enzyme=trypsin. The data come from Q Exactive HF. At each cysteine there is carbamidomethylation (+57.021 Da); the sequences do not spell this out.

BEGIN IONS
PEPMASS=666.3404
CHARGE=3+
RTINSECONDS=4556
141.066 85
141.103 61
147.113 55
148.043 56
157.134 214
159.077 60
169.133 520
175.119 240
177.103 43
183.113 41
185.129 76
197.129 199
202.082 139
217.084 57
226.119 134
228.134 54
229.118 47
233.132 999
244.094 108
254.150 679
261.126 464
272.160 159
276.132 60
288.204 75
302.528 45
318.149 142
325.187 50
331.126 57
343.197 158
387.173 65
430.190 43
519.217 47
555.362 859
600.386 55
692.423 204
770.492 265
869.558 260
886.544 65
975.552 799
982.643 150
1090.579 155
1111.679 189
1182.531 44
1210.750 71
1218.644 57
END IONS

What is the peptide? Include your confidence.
{"M[Oxidation]LGSVAGFQDPWHPAVLR": "99%"}

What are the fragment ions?
a2 at 233.13, y5 at 555.36, y8 at 975.55, b3-CH4SO at 254.15, b2 at 261.13, y1 at 175.12, y6 at 692.42, b2-CH4SO at 197.13, y9 at 1090.58, b3 at 318.15, internal QD at 244.09, y2 at 288.20, b4-H2O at 387.17, internal FQ at 276.13, y10 at 1218.64, internal VAG at 228.13
Looks chimeric with: GTLAINSEVEIVGLRPTVK, 3+, precursor 666.05. Ions: y1 at 147.11, b2 at 159.08, b3 at 272.16, b4 at 343.20, y5 at 600.39, y7 at 770.49, y8 at 869.56, y9 at 982.64, y10 at 1111.68, y11 at 1210.75